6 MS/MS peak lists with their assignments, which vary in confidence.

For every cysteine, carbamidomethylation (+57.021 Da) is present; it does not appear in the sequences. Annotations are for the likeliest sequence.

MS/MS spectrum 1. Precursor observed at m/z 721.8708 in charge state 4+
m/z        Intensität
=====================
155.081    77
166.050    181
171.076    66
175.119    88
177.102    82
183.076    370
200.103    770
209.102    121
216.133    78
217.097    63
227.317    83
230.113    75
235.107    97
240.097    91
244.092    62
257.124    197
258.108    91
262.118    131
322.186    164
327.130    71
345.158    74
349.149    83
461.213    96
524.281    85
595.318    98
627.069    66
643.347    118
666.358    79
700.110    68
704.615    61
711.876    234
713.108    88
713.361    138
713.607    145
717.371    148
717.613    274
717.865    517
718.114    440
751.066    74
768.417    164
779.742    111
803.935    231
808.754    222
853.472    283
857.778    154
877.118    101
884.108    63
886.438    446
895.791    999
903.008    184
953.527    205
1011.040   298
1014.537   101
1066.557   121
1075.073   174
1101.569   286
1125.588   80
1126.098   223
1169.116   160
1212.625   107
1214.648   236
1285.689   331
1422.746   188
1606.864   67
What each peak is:
175.119 y_1
183.076 b_2-17
200.103 b_2
209.102 int(HA)
216.133 int(SK)
217.097 int(FS-18)
230.113 int(TQ)
235.107 int(FS)
240.097 b_3-17
244.092 int(QD)
257.124 b_3
262.118 int(GGF)
322.186 int(ALH)
349.149 int(GGFS)
461.213 b_5
524.281 y_4
595.318 y_5
643.347 y_12^2
666.358 y_6
711.876 y_13^2
717.371 parent-18^4
717.613 parent-17^4
717.865 parent-17^4 M+1
718.114 parent-17^4 M+2
768.417 y_14^2
779.742 y_22^3
803.935 y_15^2
808.754 y_23^3
853.472 y_16^2
857.778 y_24^3
886.438 y_8
895.791 y_26^3
903.008 y_17^2
953.527 y_18^2
1011.040 y_19^2
1014.537 y_9
1066.557 y_20-17^2
1075.073 y_20^2
1101.569 y_10
1125.588 y_21^2
1169.116 y_22^2
1212.625 y_23^2
1214.648 y_11
1285.689 y_12
1422.746 y_13
1606.864 y_15
Match: AQGGFSSTQDTVVALHALSKYGAATFTR - 99%
Molecular formula: C127H198N36O41; Mass error: +0.9 ppm; Matched intensity: 85%; Backbone bonds with an ion: 23 of 27; Observed mass: 2883.454 Da

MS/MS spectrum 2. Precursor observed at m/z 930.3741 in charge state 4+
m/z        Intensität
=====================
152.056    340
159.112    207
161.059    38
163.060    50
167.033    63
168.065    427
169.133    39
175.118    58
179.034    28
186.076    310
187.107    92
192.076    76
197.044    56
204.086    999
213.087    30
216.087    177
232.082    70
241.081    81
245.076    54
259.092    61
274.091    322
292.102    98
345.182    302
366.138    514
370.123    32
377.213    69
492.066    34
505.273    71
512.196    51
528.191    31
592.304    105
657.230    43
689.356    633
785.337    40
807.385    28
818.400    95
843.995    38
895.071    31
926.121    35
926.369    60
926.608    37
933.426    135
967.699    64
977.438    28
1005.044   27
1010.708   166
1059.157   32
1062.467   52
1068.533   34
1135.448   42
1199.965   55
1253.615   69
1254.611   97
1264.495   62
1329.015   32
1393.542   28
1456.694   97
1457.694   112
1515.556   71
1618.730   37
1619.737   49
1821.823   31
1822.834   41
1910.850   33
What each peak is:
159.112 a_2
175.118 y_1
187.107 b_2
345.182 y_7^2
377.213 y_3
505.273 y_5
592.304 y_6
689.356 y_7
818.400 y_8
926.121 parent-17^4
926.369 parent-17^4 M+1
933.426 y_9
967.699 b_24^3
1010.708 b_25^3
1062.467 y_10
1135.448 b_19^2
1199.965 b_20^2
1264.495 b_21^2
1329.015 b_22^2
1393.542 b_23^2
1515.556 b_25^2
Match: SVS(ph)DPVEDKKEQESDEEEEEEEEDEPSGATTR - 40%; alternatively SVSDPVEDKKEQES(ph)DEEEEEEEEDEPSGATTR - 40%
Observed mass: 3717.467 Da

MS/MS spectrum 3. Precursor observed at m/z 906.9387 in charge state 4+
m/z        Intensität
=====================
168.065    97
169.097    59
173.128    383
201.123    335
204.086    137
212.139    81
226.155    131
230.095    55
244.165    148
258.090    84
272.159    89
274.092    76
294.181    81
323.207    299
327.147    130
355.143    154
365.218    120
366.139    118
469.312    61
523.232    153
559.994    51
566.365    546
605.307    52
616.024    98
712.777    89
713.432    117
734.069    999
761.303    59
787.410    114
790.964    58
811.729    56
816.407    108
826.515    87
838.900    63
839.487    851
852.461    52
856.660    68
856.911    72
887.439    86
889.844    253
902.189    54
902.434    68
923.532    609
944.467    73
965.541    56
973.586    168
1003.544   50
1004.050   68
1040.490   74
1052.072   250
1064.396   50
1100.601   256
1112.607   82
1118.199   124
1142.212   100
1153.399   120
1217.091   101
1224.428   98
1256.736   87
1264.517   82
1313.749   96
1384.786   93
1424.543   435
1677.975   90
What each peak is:
226.155 y_2-18
244.165 y_2
469.312 y_4
566.365 y_5
713.432 y_6
826.515 y_7
902.189 parent-17^4
902.434 parent-17^4 M+1
973.586 y_8
1004.050 y_19-18^2
1256.736 y_11
1313.749 y_12
Match: RVESKY(ph)GPPCPSCPAPEFLGGPSVFLFPPKPK via the M+2 peak - 65%; alternatively RVES(ph)KYGPPCPSCPAPEFLGGPSVFLFPPKPK via the M+2 peak - 15%; alternatively RVESKYGPPCPS(ph)CPAPEFLGGPSVFLFPPKPK via the M+2 peak - 10%
Observed mass: 3623.726 Da (M+2 peak)

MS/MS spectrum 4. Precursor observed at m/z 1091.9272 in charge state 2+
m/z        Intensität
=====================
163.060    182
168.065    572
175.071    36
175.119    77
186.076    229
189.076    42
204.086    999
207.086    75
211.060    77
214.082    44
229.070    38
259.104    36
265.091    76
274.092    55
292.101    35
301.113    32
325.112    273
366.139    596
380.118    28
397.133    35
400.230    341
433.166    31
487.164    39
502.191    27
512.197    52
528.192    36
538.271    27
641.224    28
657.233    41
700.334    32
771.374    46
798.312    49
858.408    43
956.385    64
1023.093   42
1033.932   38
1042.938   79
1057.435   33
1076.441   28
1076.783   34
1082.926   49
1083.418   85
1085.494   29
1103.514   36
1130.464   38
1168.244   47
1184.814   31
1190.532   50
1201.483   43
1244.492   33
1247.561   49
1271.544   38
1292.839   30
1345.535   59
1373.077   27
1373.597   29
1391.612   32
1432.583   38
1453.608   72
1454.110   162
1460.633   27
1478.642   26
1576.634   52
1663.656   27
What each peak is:
175.071 b_2
175.119 y_1
214.082 b_3-18
259.104 int(SGN)
400.230 y_4
433.166 b_5
502.191 b_6-18
700.334 y_8-98
771.374 y_9-98
798.312 y_8
858.408 y_10-98
956.385 y_10
1042.938 parent-98^2
1057.435 y_11
1082.926 parent-18^2
1083.418 parent-17^2
1103.514 y_13-98
1190.532 y_14-98
1201.483 y_13
1247.561 y_15-98
1345.535 y_15
1391.612 y_17-98
1432.583 y_16
1478.642 y_18-98
1576.634 y_18
1663.656 y_19
Match: SSGNSSSSGSGSGSTSAGSSS(ph)PGAR - 75%; alternatively SSGNSSSSGSGSGSTSAGSS(ph)SPGAR - 10%; alternatively SSGNSSSSGSGSGSTSAGS(ph)SSPGAR - 10%
Observed mass: 2181.840 Da

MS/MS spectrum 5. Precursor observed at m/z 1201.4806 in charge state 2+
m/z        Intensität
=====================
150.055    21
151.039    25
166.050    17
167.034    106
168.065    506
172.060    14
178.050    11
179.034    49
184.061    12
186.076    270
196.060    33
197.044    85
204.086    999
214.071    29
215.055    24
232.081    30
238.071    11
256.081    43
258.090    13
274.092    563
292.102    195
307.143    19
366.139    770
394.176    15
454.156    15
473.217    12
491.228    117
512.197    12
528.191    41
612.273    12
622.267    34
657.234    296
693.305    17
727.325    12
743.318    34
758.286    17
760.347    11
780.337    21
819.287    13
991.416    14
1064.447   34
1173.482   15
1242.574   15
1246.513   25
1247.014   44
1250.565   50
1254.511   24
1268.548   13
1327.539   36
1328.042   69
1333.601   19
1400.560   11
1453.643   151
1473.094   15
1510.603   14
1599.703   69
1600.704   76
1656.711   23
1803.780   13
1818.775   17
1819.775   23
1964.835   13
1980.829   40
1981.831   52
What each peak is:
512.197 b_5-18
758.286 y_6
1064.447 y_19^2
1268.548 y_11
1510.603 y_13-17
Match: CNPGTGQCVCPAGWVGEQCQH - 60%
Observed mass: 2400.947 Da

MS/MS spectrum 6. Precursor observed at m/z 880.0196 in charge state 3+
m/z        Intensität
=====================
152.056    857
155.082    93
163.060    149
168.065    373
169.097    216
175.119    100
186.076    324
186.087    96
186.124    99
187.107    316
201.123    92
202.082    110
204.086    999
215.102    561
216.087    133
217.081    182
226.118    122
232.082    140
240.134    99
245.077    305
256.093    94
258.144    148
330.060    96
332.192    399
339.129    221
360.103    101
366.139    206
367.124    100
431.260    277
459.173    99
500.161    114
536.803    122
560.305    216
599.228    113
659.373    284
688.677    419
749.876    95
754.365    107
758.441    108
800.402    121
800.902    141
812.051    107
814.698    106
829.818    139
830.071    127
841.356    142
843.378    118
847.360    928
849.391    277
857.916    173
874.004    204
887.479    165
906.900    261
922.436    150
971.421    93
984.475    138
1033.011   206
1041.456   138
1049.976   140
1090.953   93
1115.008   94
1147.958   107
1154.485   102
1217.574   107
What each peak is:
186.087 int(GQ)
186.124 int(GK)
187.107 a_2
215.102 b_2
217.081 int(DT)
245.077 int(DE)
258.144 y_2-17
332.192 y_3
360.103 int(DED)
431.260 y_4
459.173 b_4
536.803 y_10^2
560.305 y_5
599.228 b_6-98
659.373 y_6
749.876 y_14-98^2
758.441 y_7
800.402 y_15-98^2
800.902 y_15-98^2 M+1
847.360 parent-98^3
849.391 y_15^2
857.916 y_16-98^2
887.479 y_8
906.900 y_16^2
922.436 y_17-98^2
971.421 y_17^2
1041.456 y_19-98^2
1147.958 y_20^2
Match: VDEDS(ph)AEDTQS(ph)NDGKEVVEVGQK - 90%; alternatively VDEDS(ph)AEDT(ph)QSNDGKEVVEVGQK - 10%
Molecular formula: C99H162N28O52P2; Mass error: +0.1 ppm; Matched intensity: 47%; Backbone bonds with an ion: 13 of 22; Observed mass: 2637.037 Da

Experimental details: Digestion: trypsin. The technique used to fragment the peptides was HCD.